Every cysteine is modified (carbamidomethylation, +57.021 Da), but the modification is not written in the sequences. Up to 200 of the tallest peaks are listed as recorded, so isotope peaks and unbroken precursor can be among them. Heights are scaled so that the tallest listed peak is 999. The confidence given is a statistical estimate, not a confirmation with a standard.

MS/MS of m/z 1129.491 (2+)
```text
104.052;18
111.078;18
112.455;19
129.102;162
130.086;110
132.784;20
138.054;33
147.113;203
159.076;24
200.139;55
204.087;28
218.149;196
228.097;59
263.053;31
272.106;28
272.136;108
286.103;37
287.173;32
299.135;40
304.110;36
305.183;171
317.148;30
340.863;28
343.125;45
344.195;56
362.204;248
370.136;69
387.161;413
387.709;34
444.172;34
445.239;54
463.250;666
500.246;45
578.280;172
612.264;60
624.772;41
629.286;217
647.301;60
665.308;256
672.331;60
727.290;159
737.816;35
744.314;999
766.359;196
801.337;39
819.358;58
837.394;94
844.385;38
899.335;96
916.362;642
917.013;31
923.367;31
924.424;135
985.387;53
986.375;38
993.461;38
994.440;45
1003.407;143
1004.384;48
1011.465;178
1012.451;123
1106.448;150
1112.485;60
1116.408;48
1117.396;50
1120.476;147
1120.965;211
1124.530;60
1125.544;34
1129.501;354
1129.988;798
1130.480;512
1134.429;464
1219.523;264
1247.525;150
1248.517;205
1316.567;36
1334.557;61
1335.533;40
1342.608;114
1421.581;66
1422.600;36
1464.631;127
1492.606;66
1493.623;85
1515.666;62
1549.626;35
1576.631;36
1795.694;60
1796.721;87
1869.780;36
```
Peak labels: 147.113 (y1) | 218.149 (y2) | 305.183 (y3) | 362.204 (y4) | 463.250 (y5) | 578.280 (y6) | 665.308 (y7) | 766.359 (y8) | 837.394 (y9) | 924.424 (y10) | 1011.465 (y11) | 1124.530 (y12) | 1342.608 (y14) | 272.136 (b2) | 387.161 (b3) | 500.246 (b4) | 629.286 (b5) | 744.314 (b6) | 801.337 (b7) | 916.362 (b8) | 1003.407 (b9) | 1134.429 (b10) | 1247.525 (b11) | 1334.557 (b12) | 1421.581 (b13) | 1492.606 (b14) | 1795.694 (b17) | 129.102 (y1-H2O) | 130.086 (y1-NH3) | 200.139 (y2-H2O) | 287.173 (y3-H2O) | 344.195 (y4-H2O) | 445.239 (y5-H2O) | 647.301 (y7-H2O) | 993.461 (y11-H2O) | 994.440 (y11-NH3) | 370.136 (b3-NH3) | 612.264 (b5-NH3) | 727.290 (b6-NH3) | 899.335 (b8-NH3) | 985.387 (b9-H2O) | 986.375 (b9-NH3) | 1116.408 (b10-H2O) | 1117.396 (b10-NH3) | 737.816 (b14-H2O^2) | 1576.631 (b15-NH3) | 1219.523 (a11) | 1464.631 (a14) | 1120.476 (p-H2O^2) | 159.076 (internal-SA) | 104.052 (immonium M)
Best hit: RDDIEDGDSMISSATSDTGSAK (prob. 99%)
Mods: none; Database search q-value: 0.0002; Neutral mass: 2256.967 Da

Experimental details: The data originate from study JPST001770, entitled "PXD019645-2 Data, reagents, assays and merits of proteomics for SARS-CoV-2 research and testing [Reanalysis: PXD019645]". The proteins underwent trypsin digestion. The instrument was Orbitrap Fusion Lumos.